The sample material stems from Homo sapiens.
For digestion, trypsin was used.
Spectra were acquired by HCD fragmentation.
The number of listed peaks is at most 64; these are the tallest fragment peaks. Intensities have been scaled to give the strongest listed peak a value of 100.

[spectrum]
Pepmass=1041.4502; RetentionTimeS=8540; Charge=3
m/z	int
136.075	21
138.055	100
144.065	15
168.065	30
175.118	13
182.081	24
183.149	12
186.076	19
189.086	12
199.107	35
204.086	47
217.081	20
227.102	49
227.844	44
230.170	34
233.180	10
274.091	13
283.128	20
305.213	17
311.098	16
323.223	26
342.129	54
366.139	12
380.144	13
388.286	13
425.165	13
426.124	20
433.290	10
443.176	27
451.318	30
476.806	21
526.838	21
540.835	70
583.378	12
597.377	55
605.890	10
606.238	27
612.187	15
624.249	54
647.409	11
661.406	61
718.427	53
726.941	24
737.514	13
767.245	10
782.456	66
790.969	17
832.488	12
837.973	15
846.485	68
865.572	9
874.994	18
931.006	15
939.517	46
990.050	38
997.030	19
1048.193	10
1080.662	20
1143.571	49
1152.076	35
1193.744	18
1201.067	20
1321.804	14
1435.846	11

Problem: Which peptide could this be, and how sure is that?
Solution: (+304.21)-K(+304.21)QSQIQNQQGEDS(+79.97)GS(+79.97)DPEDTY
Assignment confidence: 99%

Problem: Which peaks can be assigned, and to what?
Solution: Imm-Y = 136.08, y1 = 182.08, DT-28 internal = 189.09, PE-28 internal = 199.11, DT internal = 217.08, PE internal = 227.10, y2 = 283.13, whole tag = 305.21, DPE internal = 342.13, y3-18 = 380.14, b2(2+) = 433.29, PEDT internal = 443.18, b3(2+) = 476.81, b4(2+) = 540.84, b5(2+) = 597.38, y5-18 = 606.24, y5 = 624.25, b6(2+) = 661.41, b7(2+) = 718.43, b1 = 737.51, b8(2+) = 782.46, b9-17(2+) = 837.97, b9(2+) = 846.49, b2 = 865.57, b10(2+) = 874.99, b11-17(2+) = 931.01, b11(2+) = 939.52, b12(2+) = 997.03, b4 = 1080.66, b5 = 1193.74, b16-98(2+) = 1201.07, b6 = 1321.80, b7 = 1435.85

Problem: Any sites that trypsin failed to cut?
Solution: No cut occurred after K1, so the count is 1.

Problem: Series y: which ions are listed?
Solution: y1, y2 and y5.